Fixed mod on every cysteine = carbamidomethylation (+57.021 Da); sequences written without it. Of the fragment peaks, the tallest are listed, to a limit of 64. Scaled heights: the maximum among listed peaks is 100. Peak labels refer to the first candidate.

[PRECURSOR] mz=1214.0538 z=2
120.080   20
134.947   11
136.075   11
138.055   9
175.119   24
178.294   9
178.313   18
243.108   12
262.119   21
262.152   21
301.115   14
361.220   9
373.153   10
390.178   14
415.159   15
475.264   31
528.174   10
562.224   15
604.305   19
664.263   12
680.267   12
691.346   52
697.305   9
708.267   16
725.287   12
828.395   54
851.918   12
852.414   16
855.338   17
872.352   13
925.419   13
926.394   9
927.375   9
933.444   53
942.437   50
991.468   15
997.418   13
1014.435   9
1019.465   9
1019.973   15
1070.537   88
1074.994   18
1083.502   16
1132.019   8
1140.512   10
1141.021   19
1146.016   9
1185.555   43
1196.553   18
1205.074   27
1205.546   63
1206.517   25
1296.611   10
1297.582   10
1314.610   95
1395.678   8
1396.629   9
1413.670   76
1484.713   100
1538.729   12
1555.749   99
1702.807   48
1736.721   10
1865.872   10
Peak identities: 175.119 -> y1 +R, 262.152 -> y2 +S, 361.220 -> y3 +V, 475.264 -> y4 +N, 604.305 -> y5 +E, 691.346 -> y6 +S, 828.395 -> y7 +H, 942.437 -> y8 +N, 1070.537 -> y9 +K, 1185.555 -> y10 +D, 1314.610 -> y11 +E, 1413.670 -> y12 +V, 1484.713 -> y13 +A, 1555.749 -> y14 +A, 1702.807 -> y15 +F, 851.918 -> y15(2+), 1865.872 -> y16 +Y, 933.444 -> y16(2+), 1019.465 -> y18(2+) +GD, 1083.502 -> y19(2+) +Q, 1140.512 -> y20(2+) +N, 262.119 -> b2 +FN, 390.178 -> b3 +Q, 562.224 -> b5 +GD, 725.287 -> b6 +Y, 872.352 -> b7 +F, 1014.435 -> b9 +AA, 925.419 -> y8-17, 1296.611 -> y11-18, 1297.582 -> y11-17, 1395.678 -> y12-18, 1396.629 -> y12-17, 1538.729 -> y14-17, 1074.994 -> y19-17(2+), 1132.019 -> y20-17(2+), 373.153 -> b3-17, 708.267 -> b6-17, 855.338 -> b7-17, 997.418 -> b9-17, 1205.546 -> p-17(2+), 243.108 -> int(NQ), 301.115 -> int(QGD), 415.159 -> int(NQGD), 120.080 -> Imm-F, 136.075 -> Imm-Y, 852.414 -> y15(2+)+i, 1019.973 -> y18(2+)+i, 1141.021 -> y20(2+)+i
Match: FNQGDYFAAVEDKNHSENVSR (confidence 0.99)
Modified residues: none
Chemical formula: C104H151N31O37
Mass error: +1.8 ppm
Backbone bonds with an ion: 19 of 20
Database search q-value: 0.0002
Precursor neutral mass: 2426.093 Da

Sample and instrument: The digest was prepared with trypsin. Instrument: Orbitrap Fusion Lumos; fragmentation: HCD.